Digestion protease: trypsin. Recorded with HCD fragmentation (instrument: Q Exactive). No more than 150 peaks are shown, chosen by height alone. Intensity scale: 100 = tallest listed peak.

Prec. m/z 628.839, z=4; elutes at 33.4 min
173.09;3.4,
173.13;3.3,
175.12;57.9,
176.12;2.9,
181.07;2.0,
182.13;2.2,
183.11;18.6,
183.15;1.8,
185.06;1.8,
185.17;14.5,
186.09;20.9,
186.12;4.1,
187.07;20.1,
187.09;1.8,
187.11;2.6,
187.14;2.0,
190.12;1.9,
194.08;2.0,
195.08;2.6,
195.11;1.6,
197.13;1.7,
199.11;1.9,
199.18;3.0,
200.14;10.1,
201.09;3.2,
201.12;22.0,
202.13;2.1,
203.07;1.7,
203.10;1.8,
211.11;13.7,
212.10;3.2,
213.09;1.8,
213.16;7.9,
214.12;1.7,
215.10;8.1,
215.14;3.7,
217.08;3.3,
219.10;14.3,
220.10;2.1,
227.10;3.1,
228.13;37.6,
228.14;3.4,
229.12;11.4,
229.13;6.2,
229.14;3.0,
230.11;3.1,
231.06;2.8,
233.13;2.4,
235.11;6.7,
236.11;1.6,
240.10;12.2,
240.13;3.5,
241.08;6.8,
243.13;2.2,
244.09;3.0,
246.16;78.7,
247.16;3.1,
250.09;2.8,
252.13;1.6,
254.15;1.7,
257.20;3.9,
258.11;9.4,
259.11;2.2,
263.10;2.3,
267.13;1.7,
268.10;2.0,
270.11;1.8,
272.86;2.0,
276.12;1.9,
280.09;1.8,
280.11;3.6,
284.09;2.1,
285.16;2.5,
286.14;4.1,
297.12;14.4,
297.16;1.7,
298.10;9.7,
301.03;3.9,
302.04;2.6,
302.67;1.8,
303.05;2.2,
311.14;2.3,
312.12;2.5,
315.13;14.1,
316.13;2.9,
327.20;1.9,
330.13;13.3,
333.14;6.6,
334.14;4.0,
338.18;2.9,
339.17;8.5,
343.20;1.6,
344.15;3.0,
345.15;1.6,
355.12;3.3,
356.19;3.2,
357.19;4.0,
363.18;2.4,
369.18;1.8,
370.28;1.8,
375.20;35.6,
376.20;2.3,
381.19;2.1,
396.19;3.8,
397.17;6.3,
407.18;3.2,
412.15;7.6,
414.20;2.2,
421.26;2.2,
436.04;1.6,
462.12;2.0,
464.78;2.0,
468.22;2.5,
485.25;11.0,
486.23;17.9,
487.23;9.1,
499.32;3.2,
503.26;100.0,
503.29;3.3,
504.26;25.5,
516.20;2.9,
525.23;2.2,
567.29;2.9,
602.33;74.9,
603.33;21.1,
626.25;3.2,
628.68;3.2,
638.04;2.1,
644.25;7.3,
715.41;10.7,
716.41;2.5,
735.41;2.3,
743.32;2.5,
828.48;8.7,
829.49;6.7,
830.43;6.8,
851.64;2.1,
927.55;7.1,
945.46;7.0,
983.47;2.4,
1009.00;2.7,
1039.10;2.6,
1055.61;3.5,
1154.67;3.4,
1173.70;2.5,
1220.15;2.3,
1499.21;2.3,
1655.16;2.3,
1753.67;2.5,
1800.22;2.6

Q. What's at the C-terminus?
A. R (arginine).

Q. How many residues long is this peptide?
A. A total of 22 residues.

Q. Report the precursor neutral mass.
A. (m/z − 1.00728) × 4 = 2511.327 Da.

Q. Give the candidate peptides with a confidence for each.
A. {"KKLETDLVQVQGEVDDIVQEAR": "near certain"}

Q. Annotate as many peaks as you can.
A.
| m/z | ion |
|---|---|
| 503.26 | y4 |
| 246.16 | y2 |
| 602.33 | y5 |
| 175.12 | y1 |
| 228.13 | int(VQ) |
| 375.20 | y3 |
| 504.26 | y4 isotope |
| 201.12 | int(DL-CO) |
| 603.33 | y5 isotope |
| 186.09 | int(QG) |
| 187.07 | int(GE) |
| 486.23 | y4-NH3 |
| 185.17 | int(LV-CO) |
| 297.12 | int(QGE-H2O) |
| 315.13 | int(QGE) |
| 330.13 | int(VDD) |
| 240.10 | int(QE-H2O) |
| 229.12 | int(DL) |
| 485.25 | y4-H2O |
| 200.14 | int(VQ-CO) |
| 258.11 | int(QE) |
| 487.23 | y4-NH3 isotope |
| 828.48 | b7 |
| 215.10 | int(VD) |
| 213.16 | int(LV) |
| 927.55 | b8 |
| 945.46 | y8 |
| 830.43 | y7 |
| 829.49 | b7 isotope |
| 229.13 | y2-NH3 |
| 286.14 | int(GEV) |
| 357.19 | y3-H2O |
| 257.20 | b2 |
| 215.14 | int(LE-CO) |
| 1055.61 | b9 |
| 173.09 | int(EA-CO) |
| 1154.67 | b10 |
| 228.14 | y2-H2O |
| 217.08 | int(TD) |
| 201.09 | int(EA) |
| 356.19 | int(QVQ) |
| 499.32 | b4 |
| 247.16 | y2 isotope |
| 230.11 | int(QE-CO) |
| 344.15 | int(EVD) |
| 316.13 | int(QGE) isotope |
| 176.12 | y1 isotope |
| 231.06 | int(DD) |
| 187.11 | int(VD-CO) |
| 285.16 | int(VQG) |
| 376.20 | y3 isotope |
| 243.13 | int(LE) |
| 259.11 | int(QE) isotope |
| 414.20 | int(VQGE) |
| 202.13 | int(DL-CO) isotope |
| 327.20 | int(VQV) |
| 187.09 | int(QG) isotope |
| 370.28 | b3 |
| 203.07 | int(DD-CO) |
| 252.13 | y4 2+ |

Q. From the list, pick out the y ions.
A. y1, y2, y3, y4, y5, y7 and y8.

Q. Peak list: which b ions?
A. b2, b3, b4, b7, b8, b9 and b10.